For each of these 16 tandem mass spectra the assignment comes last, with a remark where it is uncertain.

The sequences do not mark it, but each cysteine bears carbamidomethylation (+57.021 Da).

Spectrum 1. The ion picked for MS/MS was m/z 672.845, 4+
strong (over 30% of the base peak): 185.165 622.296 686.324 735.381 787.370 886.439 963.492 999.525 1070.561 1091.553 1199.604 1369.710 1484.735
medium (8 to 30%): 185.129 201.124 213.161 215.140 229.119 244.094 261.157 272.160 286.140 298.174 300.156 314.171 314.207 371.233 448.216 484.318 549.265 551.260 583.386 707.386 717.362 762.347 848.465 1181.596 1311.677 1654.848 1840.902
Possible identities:
- GDGHLAALLDAGLDGLEALVTHTASDR 99%
Modified residues: none
Bonds covered: 17 of 26
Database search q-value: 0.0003
From protein: SalK (SRIMR7_05920, A0ABY3YUM4)
Species: Streptomyces rimosus
Labelled peaks:
448.22 y4
549.27 y5
686.32 y6
787.37 y7
886.44 y8
999.53 y9
1070.56 y10
1199.60 y11
1369.71 y13
1484.74 y14
1654.85 y16
1840.90 y18
551.26 b6
622.30 b7
735.38 b8
848.47 b9
963.49 b10
1091.55 b12
1181.60 y11-H2O
707.39 a8
185.13 int LA
185.17 int LV-CO
201.12 int VT
213.16 int LV
229.12 int LD
244.09 int DAG
286.14 int GLD
300.16 int LDA
314.17 int LEA
314.21 int LVT

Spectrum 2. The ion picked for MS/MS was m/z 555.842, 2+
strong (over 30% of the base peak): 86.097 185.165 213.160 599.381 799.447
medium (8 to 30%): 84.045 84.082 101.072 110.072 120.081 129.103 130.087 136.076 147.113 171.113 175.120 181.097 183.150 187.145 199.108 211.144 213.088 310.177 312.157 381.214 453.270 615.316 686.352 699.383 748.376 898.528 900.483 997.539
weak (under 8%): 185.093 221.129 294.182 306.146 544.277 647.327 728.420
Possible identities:
- LVVAEPLLEK 99%
Modified residues: none
Bonds covered: 4 of 9
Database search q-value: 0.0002
From protein: Isoleucine--tRNA ligase (ileS, A0ABY3Z8U7)
Species: Streptomyces rimosus
Labelled peaks:
147.11 y1
599.38 y5
728.42 y6
898.53 y8
213.16 b2
129.10 y1-H2O
130.09 y1-NH3
185.17 a2
171.11 int VA
183.15 int PL-CO
211.14 int PL
453.27 int EPLL
84.05 imm E-H2O
84.08 imm K-NH3
86.10 imm L/I

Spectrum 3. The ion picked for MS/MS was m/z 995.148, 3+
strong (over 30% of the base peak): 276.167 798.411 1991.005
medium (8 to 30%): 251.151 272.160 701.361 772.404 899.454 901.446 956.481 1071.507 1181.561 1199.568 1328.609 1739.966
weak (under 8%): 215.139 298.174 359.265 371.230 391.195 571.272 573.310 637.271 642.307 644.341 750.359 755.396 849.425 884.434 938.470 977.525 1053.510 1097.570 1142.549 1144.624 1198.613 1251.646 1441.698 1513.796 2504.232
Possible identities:
- TGIVMAGAAEPVTASDALEGADGTPGGPVDTR 99%
Modified residues: none
Bonds covered: 19 of 31
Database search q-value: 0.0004
From protein: Glutamate/aspartate transport system permease protein GltK (gltK, A0ABY3YWX2)
Species: Streptomyces rimosus
Labelled peaks:
276.17 y2
391.20 y3
644.34 y6
798.41 y8
899.45 y9
956.48 y10
1071.51 y11
1142.55 y12
1199.57 y13
1328.61 y14
1441.70 y15
272.16 b3
371.23 b4
573.31 b6
701.36 b8
772.40 b9
901.45 b10
1097.57 b12
1198.61 b13
938.47 y10-H2O
1053.51 y11-H2O
1181.56 y13-H2O
1251.65 b14-H2O
298.17 int PVT
571.27 int PVTASD

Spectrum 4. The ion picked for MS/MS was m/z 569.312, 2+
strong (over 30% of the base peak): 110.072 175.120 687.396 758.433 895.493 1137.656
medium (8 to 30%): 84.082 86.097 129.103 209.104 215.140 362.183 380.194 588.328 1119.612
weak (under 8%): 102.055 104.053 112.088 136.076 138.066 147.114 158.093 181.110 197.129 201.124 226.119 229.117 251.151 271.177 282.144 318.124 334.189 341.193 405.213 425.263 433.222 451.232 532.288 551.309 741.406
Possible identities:
- ELHAVYHLR 99%
Modified residues: none
Bonds covered: 6 of 8
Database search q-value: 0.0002
From protein: NADH-quinone oxidoreductase subunit C (nuoC1, A0ABY3Z4Q6)
Species: Streptomyces rimosus
Labelled peaks:
175.12 y1
425.26 y3
588.33 y4
687.40 y5
758.43 y6
895.49 y7
380.19 b3
451.23 b4
226.12 b4^2
158.09 y1-NH3
271.18 y2-NH3
741.41 y6-NH3
362.18 b3-H2O
433.22 b4-H2O
532.29 b5-H2O
102.06 a1
215.14 a2
181.11 int HA-CO
209.10 int HA
251.15 int LH
86.10 imm L/I
110.07 imm H
112.09 imm R-NH3
136.08 imm Y

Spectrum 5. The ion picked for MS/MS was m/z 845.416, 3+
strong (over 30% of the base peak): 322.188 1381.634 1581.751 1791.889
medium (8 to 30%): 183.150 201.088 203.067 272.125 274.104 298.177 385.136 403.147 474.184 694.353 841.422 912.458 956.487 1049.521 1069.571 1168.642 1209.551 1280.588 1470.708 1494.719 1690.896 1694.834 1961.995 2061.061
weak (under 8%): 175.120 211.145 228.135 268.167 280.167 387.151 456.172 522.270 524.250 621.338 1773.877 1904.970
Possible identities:
- SDAEAVGLPISLTACHAFGLSDFR 99%
Modified residues: only the fixed ones
Bonds covered: 20 of 23
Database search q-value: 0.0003
From protein: Fructoselysine 3-epimerase (SRIMR7_12750, A0ABY3YZJ2)
Species: Streptomyces rimosus
Labelled peaks:
175.12 y1
322.19 y2
524.25 y4
694.35 y6
841.42 y7
912.46 y8
1049.52 y9
1209.55 y10
1280.59 y11
1381.63 y12
1494.72 y13
1581.75 y14
1694.83 y15
1791.89 y16
1904.97 y17
1962.00 y18
2061.06 y19
203.07 b2
274.10 b3
403.15 b4
474.18 b5
1773.88 y16-H2O
385.14 b4-H2O
456.17 b5-H2O
183.15 int LP-CO
201.09 int AE
211.15 int LP
228.14 int AVG
268.17 int GLP
272.13 int AEA
280.17 int PIS-H2O
298.18 int PIS
387.15 int DAEA

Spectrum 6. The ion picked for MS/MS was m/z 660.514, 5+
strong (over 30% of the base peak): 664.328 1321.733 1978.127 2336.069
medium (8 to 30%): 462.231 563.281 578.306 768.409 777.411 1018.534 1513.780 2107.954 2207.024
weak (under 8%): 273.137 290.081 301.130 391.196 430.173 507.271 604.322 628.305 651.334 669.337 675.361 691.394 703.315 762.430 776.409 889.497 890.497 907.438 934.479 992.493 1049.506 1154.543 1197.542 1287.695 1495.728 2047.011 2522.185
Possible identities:
- CELTLHHTFAAVDDRPEDVEWITTATDR 90%
Modified residues: only the fixed ones
Bonds covered: 9 of 27
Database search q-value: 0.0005
From protein: Polyketide cyclase (SRIMR7_02440, A0ABY3YTB5)
Species: Streptomyces rimosus
Labelled peaks:
391.20 y3
462.23 y4
563.28 y5
664.33 y6
777.41 y7
290.08 b2
2107.95 b18
2207.02 b19
2336.07 b20
273.14 y5-H2O^2

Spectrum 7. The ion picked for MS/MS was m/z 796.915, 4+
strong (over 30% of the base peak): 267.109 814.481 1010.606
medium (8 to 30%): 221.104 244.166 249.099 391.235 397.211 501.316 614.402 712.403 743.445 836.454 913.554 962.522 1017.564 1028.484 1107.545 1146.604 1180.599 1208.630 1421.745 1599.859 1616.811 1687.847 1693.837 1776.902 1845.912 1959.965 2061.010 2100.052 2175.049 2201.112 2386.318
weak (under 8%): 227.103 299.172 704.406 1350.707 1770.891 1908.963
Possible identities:
- EHPAIDFVSLVHAEAATGNTNPVAEIGAVVR 90%
Modified residues: none
Bonds covered: 13 of 30
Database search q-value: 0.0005
From protein: Soluble hydrogenase 42 kDa subunit (SRIMR7_19485, A0ABY3Z7C0)
Species: Streptomyces rimosus
Labelled peaks:
501.32 y5
614.40 y6
743.45 y7
814.48 y8
913.55 y9
1010.61 y10
267.11 b2
1208.63 b11
1616.81 b15
1687.85 b16
1845.91 b18
1959.97 b19
2061.01 b20
2175.05 b21
249.10 b2-H2O
1770.89 b17-H2O
397.21 int PAID

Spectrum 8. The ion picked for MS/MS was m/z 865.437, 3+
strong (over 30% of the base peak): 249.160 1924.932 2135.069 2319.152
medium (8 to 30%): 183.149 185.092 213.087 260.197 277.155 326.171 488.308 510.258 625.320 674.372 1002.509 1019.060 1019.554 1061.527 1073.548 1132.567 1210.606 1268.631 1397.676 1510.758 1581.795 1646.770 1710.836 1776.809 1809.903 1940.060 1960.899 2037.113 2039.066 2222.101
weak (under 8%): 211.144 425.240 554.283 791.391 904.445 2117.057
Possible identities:
- YLPSPLDVEAIEGHAVNDADEVIK 90%
Modified residues: none
Bonds covered: 7 of 23
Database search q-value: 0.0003
From protein: Elongation factor G (fusA1, A0ABY3Z3I9)
Species: Streptomyces rimosus
Labelled peaks:
260.20 y2
488.31 y4
674.37 y6
1002.51 y9
1073.55 y10
1210.61 y11
277.16 b2
2117.06 y20-NH3
249.16 a2
326.17 int PLD
425.24 int PLDV
510.26 int PSPLD
554.28 int PLDVE
625.32 int PLDVEA

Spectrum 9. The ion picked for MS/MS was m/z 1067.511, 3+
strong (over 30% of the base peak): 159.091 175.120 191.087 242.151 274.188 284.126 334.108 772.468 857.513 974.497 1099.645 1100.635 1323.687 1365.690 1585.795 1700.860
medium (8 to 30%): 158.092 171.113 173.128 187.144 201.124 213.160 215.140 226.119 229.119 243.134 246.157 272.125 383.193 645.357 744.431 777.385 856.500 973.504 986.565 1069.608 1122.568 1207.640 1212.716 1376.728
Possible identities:
- EQGGSGAGTNPEQLFAAGYSACFQGALSVVAR 60%
- none of these 40%
Labelled peaks:
175.12 y1
246.16 y2
772.47 y8
1207.64 y11
1365.69 y13
1585.80 y15
158.09 y1-NH3
242.15 int GAL

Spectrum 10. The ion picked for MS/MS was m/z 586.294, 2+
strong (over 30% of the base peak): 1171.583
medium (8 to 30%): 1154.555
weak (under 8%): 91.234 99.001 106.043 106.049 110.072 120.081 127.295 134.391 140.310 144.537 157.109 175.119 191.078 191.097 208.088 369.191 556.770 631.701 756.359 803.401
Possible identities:
- RPDNATTPSGR 90%
Modified residues: none
Bonds covered: 3 of 10
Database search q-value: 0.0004
From protein: Alkaline shock protein 23 (SRIMR7_02915, A0ABY3YTH6)
Species: Streptomyces rimosus
Labelled peaks:
175.12 y1
803.40 y8
369.19 b3
756.36 b7
157.11 y1-H2O
1171.58 prec

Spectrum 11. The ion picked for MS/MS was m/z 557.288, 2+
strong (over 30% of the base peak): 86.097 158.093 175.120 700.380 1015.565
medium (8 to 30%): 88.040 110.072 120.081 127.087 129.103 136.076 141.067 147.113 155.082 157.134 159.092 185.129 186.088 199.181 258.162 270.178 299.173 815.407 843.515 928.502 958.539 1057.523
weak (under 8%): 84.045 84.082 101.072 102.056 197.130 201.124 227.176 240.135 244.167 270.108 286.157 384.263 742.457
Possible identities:
- NALDPELWR 99%
Modified residues: none
Bonds covered: 4 of 8
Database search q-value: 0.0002
From protein: UDP-glucose 6-dehydrogenase (ywqF2, A0ABY3Z6M9)
Species: Streptomyces rimosus
Labelled peaks:
175.12 y1
700.38 y5
815.41 y6
186.09 b2
299.17 b3
158.09 a2
157.13 int AL-CO
185.13 int AL
84.05 imm E-H2O
86.10 imm L/I
88.04 imm D
102.06 imm E
159.09 imm W

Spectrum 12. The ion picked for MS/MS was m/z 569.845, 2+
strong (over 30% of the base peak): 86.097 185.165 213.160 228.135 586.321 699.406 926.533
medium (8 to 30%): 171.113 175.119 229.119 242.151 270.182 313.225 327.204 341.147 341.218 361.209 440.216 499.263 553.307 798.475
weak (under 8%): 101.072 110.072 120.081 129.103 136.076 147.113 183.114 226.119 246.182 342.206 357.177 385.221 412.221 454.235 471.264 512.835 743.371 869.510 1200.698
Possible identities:
- VLGAVLPQDVK 99%
Modified residues: none
Bonds covered: 8 of 10
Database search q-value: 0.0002
From protein: 3-isopropylmalate dehydrogenase (leuB, A0ABY3Z2S9)
Species: Streptomyces rimosus
Labelled peaks:
147.11 y1
246.18 y2
361.21 y3
586.32 y5
699.41 y6
798.48 y7
869.51 y8
926.53 y9
213.16 b2
270.18 b3
341.22 b4
129.10 y1-H2O
185.17 a2
313.23 a4
171.11 int LG
226.12 int PQ
228.14 int GAV
242.15 int LGA
341.15 int PQD
440.22 int PQDV
86.10 imm L/I
101.07 imm Q

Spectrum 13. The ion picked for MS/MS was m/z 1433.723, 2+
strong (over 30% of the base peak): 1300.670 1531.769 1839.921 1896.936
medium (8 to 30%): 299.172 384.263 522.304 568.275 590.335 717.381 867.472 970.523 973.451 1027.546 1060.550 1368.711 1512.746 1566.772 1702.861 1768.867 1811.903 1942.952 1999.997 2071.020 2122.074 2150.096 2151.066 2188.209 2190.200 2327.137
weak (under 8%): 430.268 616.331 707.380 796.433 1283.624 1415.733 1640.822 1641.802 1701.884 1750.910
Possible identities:
- AGLGLGAGQAAGPAAHPDQQAGPGVTGELGGAL 90%
Modified residues: none
Bonds covered: 14 of 32
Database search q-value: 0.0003
From protein: Propionate 3-nitronate monooxygenase (SRIMR7_27410, A0ABY3Z6D8)
Species: Streptomyces rimosus
Labelled peaks:
430.27 y5
616.33 y7
717.38 y8
970.52 y11
1027.55 y12
1566.77 y17
1942.95 y21
2000.00 y22
2071.02 y23
2327.14 y26
299.17 b4
796.43 b10
867.47 b11
1300.67 b16
1512.75 b18
1640.82 b19
1768.87 b20
1839.92 b21
1896.94 b22
2150.10 b25
522.30 b7-H2O
707.38 b9-H2O
2122.07 a25

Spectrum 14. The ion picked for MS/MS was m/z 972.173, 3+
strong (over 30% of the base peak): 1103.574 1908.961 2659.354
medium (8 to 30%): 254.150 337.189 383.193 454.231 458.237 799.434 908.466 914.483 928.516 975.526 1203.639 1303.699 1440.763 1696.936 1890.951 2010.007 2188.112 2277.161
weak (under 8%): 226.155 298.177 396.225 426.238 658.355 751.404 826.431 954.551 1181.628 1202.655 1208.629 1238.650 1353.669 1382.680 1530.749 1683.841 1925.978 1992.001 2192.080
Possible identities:
- AALPGVEAPVTPGAGGEHTVGAGFLTVPADR 90%
Modified residues: none
Bonds covered: 11 of 30
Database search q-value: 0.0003
From protein: NADP-dependent fatty aldehyde dehydrogenase (aldH, A0ABY3Z9A9)
Species: Streptomyces rimosus
Labelled peaks:
458.24 y4
658.36 y6
975.53 y9
1202.66 y12
1303.70 y13
1440.76 y14
1683.84 y17
1908.96 y20
2010.01 y21
2277.16 y24
2659.35 y28
1890.95 y20-H2O
1992.00 y21-H2O
2188.11 y23-H2O
254.15 int PGV
298.18 int PVT
383.19 int PGVE
454.23 int PGVEA

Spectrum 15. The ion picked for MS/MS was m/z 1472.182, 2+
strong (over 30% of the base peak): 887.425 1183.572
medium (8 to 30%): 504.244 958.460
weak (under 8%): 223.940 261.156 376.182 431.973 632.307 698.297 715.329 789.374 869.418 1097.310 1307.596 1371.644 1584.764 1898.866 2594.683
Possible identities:
- TSQVSSQAEQADGALTGEPQAPGTGAGADGGK 90%
Modified residues: none
Bonds covered: 8 of 31
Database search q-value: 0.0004
From protein: 2-oxoglutarate oxidoreductase subunit KorA (korA2, A0ABY3Z3J2)
Species: Streptomyces rimosus
Labelled peaks:
261.16 y3
376.18 y4
504.24 y6
632.31 y8
887.43 y11
958.46 y12
1183.57 y14
789.37 b8
869.42 y11-H2O

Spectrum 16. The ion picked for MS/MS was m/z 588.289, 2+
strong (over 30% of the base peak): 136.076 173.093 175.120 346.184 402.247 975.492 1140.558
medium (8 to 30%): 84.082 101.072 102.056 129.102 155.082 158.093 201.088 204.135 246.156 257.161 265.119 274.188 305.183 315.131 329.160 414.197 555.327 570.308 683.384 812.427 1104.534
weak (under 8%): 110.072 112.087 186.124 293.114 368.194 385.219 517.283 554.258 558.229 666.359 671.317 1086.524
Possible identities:
- AEYEQHITGK 99%
Modified residues: none
Bonds covered: 7 of 9
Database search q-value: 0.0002
From protein: NADH-quinone oxidoreductase subunit F (nqo4, A0ABY3Z4B7)
Species: Streptomyces rimosus
Labelled peaks:
204.14 y2
305.18 y3
555.33 y5
683.38 y6
812.43 y7
975.49 y8
1104.53 y9
201.09 b2
129.10 y1-H2O
186.12 y2-H2O
666.36 y6-NH3
1086.52 y9-H2O
173.09 a2
558.23 int YEQH
84.08 imm K-NH3
101.07 imm Q
102.06 imm E
110.07 imm H
136.08 imm Y

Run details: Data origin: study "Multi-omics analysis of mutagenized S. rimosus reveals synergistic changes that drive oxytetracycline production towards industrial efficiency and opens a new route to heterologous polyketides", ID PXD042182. Organism(s): Streptomyces rimosus subsp. rimosus. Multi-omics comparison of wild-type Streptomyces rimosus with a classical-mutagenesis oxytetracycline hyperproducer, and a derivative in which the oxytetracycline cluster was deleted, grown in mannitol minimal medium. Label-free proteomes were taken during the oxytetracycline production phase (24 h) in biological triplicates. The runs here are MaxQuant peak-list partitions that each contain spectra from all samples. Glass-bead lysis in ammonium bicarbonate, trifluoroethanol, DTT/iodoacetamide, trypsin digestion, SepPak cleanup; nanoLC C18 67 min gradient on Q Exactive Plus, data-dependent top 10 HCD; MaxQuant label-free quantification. The digest was prepared with trypsin. Processing: isotope clusters collapsed and converted to charge 1; other peaks left as measured.